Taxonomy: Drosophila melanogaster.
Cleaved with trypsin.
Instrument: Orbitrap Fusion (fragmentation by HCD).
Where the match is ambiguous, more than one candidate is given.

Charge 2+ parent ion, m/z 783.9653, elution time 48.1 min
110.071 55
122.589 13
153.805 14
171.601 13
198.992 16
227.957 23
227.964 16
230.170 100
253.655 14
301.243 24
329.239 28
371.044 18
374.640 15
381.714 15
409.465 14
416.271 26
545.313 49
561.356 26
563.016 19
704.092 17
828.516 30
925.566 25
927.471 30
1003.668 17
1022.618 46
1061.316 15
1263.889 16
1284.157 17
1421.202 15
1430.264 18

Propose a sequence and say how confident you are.
(tmt)-VSEPPPAVGQK(tmt)
Confidence: 0.99
Next best: n/a

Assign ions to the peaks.
intact tag: 230.170
a1: 301.243
b1: 329.239
b2: 416.271
b3: 545.313
y3: 561.356
y6: 828.516
y7: 925.566
y8: 1022.618

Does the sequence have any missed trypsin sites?
Missed sites: 0.